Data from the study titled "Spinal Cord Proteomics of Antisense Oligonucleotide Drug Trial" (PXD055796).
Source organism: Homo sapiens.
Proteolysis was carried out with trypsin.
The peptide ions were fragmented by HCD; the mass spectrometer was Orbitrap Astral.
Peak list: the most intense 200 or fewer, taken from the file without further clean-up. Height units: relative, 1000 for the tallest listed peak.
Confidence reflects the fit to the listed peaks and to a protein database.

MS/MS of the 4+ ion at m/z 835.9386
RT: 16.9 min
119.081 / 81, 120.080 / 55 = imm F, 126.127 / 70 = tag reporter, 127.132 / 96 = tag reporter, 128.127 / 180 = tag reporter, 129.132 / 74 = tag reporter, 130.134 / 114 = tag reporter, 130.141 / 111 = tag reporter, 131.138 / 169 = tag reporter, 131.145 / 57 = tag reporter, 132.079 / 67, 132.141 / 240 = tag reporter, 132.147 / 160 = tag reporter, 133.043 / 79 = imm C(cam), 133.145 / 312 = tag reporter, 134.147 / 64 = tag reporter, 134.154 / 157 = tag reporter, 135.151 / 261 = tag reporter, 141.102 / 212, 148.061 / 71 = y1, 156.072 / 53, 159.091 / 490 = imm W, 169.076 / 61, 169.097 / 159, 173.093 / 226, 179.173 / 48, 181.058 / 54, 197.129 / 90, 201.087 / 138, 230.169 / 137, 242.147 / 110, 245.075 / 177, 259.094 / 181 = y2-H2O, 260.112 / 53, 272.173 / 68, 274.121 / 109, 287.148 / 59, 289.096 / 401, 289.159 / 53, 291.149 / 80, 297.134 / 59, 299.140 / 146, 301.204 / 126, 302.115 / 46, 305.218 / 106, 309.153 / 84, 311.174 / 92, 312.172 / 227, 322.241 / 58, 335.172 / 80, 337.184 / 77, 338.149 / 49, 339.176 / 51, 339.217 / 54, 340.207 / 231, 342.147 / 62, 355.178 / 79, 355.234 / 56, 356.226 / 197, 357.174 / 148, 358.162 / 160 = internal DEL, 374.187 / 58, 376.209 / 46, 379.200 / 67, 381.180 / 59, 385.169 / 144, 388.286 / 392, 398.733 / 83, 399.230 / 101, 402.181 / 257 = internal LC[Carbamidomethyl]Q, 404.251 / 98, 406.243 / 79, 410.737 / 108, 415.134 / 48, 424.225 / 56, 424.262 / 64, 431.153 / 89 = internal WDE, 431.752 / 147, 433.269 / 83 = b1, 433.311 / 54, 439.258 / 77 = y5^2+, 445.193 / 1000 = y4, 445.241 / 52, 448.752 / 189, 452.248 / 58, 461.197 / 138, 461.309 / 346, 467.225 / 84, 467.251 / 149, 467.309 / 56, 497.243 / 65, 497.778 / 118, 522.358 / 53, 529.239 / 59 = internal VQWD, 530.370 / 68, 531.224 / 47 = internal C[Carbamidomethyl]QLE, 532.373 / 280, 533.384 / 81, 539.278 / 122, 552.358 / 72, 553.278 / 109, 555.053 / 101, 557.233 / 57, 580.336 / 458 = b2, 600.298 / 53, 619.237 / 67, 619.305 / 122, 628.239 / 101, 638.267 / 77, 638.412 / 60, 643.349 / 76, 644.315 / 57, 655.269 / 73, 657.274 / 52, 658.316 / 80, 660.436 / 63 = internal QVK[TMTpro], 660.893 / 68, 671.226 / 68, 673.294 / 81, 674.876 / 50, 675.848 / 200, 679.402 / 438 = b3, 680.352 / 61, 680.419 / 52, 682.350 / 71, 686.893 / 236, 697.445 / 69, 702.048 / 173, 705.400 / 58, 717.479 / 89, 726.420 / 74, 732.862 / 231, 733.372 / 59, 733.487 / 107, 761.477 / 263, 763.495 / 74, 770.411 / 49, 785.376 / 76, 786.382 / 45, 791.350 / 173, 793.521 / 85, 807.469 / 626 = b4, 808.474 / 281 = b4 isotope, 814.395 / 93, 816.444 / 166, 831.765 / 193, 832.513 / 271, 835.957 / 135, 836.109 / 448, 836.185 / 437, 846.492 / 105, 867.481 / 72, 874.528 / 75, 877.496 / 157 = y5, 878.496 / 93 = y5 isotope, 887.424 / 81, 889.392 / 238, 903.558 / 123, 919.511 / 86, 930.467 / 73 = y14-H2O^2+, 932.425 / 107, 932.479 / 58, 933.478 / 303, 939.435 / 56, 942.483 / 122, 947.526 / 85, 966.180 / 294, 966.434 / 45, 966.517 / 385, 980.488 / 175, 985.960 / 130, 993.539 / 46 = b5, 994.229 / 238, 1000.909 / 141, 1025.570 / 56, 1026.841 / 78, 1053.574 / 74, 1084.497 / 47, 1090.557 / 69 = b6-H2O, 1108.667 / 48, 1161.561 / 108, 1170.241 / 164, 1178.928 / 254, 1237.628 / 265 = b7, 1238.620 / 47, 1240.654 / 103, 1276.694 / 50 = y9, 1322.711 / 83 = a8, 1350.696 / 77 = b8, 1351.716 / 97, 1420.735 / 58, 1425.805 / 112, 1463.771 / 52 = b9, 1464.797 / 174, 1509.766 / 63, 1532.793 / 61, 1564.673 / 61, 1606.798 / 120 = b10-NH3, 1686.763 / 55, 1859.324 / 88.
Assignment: [TMTpro]-QFVQWDELLC[Carbamidomethyl]QLEAATQVK[TMTpro]PAEE
Confidence in the match: 0.90
Modified residues: a TMTpro tag on the N-terminus, carbamidomethylation on C10 and a TMTpro tag on K19 | Calculated monoisotopic mass: 3339.7306 Da | Backbone bonds with an ion: 12 of 22 | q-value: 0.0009 | Order not fixed by the main ion series: D6-E7, C10-A14, A15-V18, P20-E22